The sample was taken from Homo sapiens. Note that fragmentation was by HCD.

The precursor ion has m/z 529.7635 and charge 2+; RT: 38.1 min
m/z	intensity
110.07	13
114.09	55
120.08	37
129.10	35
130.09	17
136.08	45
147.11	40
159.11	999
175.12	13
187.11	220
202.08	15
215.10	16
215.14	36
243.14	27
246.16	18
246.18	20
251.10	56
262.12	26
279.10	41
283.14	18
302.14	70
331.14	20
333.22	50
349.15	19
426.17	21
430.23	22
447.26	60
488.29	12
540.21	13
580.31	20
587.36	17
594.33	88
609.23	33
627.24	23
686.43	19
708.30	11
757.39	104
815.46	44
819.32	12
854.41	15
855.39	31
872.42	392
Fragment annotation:
a2: 159.11
y7: 872.42
b2: 187.11
y6: 757.39
y5: 594.33
b3: 302.14
y4: 447.26
DY-CO internal: 251.10
y3: 333.22
immonium Y: 136.08
DY internal: 279.10
y1: 147.11
immonium F: 120.08
y1-H2O: 129.10
y7-NH3: 855.39
FN internal: 262.12
y4-NH3: 430.23
DYF internal: 426.17
FNS-H2O internal: 331.14
y2: 246.18
FNS internal: 349.15
y1-NH3: 130.09
VD internal: 215.10
y7-H2O: 854.41
NS internal: 202.08
DYFN internal: 540.21
b6-H2O: 708.30
Call: SVDYFNSVK
Match probability: 0.99
Cleavages seen: 7 of 8
From protein: Kelch-like protein 10 (KLHL10, Q6JEL2)
Residues the ladder does not order: S1-V2